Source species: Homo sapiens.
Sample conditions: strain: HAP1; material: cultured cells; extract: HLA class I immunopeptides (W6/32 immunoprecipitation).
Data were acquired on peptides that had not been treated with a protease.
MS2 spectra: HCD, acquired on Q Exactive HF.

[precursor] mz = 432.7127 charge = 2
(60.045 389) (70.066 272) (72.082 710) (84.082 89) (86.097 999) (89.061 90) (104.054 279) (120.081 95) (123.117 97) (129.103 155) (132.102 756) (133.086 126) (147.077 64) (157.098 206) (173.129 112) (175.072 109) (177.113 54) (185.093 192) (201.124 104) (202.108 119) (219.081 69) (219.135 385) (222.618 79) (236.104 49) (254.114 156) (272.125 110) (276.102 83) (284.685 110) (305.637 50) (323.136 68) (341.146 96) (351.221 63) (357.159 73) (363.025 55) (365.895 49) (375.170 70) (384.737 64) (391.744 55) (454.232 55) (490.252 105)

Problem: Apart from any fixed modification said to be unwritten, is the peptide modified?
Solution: No, none to report.

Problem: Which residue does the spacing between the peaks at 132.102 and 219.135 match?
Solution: The gap comes to 87.033. The residue that fits is serine (S), residue mass 87.032.

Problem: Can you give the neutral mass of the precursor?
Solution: 863.411 Da, obtained as 2 × (m/z − 1.00728).

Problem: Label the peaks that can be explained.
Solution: 132.102: y1, 219.135: y2, 490.252: y5, 157.098: b2, 375.170: b4, 201.124: y2-H2O, 357.159: b4-H2O, 129.103: a2, 147.077: int(SS-CO), 175.072: int(SS), 185.093: int(SP), 219.081: int(MS), 254.114: int(SPS-H2O), 272.125: int(SPS), 276.102: int(GMS), 60.045: immonium S, 70.066: immonium P, 72.082: immonium V, 86.097: immonium L/I, 104.054: immonium M

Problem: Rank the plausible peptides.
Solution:
* VGMSPSSSL - high